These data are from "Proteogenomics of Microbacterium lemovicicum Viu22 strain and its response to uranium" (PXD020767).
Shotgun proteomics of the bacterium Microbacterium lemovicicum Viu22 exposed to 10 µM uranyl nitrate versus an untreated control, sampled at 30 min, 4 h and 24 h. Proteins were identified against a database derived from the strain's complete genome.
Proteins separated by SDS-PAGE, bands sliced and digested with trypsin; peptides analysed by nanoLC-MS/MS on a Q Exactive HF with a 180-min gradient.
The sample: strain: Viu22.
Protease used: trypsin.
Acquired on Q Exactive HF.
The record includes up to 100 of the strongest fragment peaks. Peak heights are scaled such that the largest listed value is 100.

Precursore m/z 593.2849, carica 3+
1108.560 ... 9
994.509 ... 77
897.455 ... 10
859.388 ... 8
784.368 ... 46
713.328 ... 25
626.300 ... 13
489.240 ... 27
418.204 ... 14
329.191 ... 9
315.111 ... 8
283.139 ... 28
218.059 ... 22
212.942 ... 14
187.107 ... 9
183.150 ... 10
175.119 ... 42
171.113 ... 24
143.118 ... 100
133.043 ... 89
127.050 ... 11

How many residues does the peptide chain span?
18 residues long.

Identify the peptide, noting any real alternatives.
AVC(+57.02)GPANNPLASHAGADR
Assignment confidence: near certain

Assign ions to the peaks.
- imm. C(cam), 133.043
- a2, 143.118
- b2, 171.113
- y1, 175.119
- int. C(+57.02)G, 218.059
- int. PAN, 283.139
- int. C(+57.02)GP, 315.111
- y4, 418.204
- y5, 489.240
- y6, 626.300
- y7, 713.328
- y8, 784.368
- y9, 897.455
- y10, 994.509
- y11, 1108.560

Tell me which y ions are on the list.
y1, y4, y5, y6, y7, y8, y9, y10 and y11.

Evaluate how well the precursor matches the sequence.
Error in ppm: +0.2 (calculated m/z 593.2848).